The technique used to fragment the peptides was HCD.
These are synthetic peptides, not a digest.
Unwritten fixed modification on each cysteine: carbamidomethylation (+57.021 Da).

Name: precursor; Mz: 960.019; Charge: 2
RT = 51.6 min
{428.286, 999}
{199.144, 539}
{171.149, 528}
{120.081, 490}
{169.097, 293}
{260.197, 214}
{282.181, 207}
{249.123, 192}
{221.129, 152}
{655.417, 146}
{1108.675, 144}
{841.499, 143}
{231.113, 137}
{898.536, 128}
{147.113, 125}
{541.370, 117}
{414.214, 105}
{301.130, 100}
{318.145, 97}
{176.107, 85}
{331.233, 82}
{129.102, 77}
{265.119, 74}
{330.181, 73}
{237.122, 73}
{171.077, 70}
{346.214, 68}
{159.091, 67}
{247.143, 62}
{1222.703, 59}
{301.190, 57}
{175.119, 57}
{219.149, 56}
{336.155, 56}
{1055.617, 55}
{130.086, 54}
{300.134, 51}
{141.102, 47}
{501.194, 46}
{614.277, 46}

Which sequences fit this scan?
VVFTSSGGETLWNLPAIK 99%

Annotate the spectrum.
428.286 y4, 199.144 b2, 171.149 a2, 120.081 F immonium, 169.097 PA internal, 260.197 y2, 282.181 LPA internal, 249.123 FT internal, 221.129 FT-CO internal, 655.417 y6, 841.499 y7, 231.113 FT-H2O internal, 147.113 y1, 541.370 y5, 414.214 LWN internal, 301.130 WN internal, 318.145 FTS-H2O internal, 331.233 y3, 129.102 y1-H2O, 346.214 b3, 159.091 W immonium, 247.143 VF internal, 219.149 VF-CO internal, 336.155 FTS internal, 1055.617 y9, 130.086 y1-NH3, 141.102 PA-CO internal

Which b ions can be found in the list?
b2 and b3.

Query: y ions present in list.
y1, y2, y3, y4, y5, y6, y7 and y9.

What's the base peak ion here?
m/z 428.286 is labelled y4, which refers to the last 4 residues (PAIK), charge 1+.

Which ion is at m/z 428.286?
It is y4 at m/z 428.286: the last 4 residues (PAIK), charge 1+.